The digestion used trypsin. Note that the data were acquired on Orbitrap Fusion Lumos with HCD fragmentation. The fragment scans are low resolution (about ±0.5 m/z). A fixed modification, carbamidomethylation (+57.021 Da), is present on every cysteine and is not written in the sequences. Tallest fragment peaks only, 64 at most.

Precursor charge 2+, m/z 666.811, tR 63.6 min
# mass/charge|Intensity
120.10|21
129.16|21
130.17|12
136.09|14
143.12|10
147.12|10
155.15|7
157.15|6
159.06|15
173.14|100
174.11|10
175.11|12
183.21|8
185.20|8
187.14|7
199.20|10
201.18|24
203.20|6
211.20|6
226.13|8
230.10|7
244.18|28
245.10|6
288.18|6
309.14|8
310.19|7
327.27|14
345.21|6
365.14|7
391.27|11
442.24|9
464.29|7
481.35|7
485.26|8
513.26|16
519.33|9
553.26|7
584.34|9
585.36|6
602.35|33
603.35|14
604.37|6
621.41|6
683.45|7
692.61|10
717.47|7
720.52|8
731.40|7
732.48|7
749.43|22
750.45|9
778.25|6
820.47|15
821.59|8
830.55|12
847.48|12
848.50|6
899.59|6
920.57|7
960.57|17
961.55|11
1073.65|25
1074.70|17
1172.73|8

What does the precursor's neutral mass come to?
1331.607 Da, calculated as (m/z − 1.00728) × 2.

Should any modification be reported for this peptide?
Yep: cyclisation to pyroglutamate on the N-terminus.

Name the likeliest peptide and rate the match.
[-17.0265]-QSQWAFPGCIR
Conf.: 99%

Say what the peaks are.
175.11 = y1+ | 288.18 = y2+ | 602.35 = y5+ | 749.43 = y6+ | 820.47 = y7+ | 199.20 = b2+ | 327.27 = b3+ | 513.26 = b4+ | 584.34 = b5+ | 731.40 = b6+ | 157.15 = y1-H2O+ | 732.48 = y6-NH3+ | 309.14 = b3-H2O+ | 485.26 = a4+ | 120.10 = immonium F | 159.06 = immonium W | 603.35 = y5+ 13C | 750.45 = y6+ 13C | 821.59 = y7+ 13C